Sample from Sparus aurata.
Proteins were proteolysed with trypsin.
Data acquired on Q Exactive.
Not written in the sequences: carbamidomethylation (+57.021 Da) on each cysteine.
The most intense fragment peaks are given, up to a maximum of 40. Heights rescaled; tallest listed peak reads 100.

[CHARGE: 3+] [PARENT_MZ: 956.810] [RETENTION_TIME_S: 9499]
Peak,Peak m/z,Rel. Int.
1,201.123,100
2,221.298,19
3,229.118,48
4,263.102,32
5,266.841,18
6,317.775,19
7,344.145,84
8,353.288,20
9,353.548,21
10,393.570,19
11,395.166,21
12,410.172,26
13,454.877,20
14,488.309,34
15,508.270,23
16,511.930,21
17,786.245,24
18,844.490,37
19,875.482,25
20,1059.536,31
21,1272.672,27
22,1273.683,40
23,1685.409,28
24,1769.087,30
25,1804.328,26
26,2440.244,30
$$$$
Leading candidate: DIDFFIAEFFDHVEEAVWAVEVLK
Match probability: 0.90
Monoisotopic mass: 2867.4058 Da
Matched intensity: 56%
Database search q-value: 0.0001
Ions assigned: a2 = 201.123; b2 = 229.118; internal-DF = 263.102; b3 = 344.145; internal-DFF = 410.172; y4 = 488.309; y7 = 844.490; y18++ = 1059.536; y11 = 1272.672; y11 M+1 = 1273.683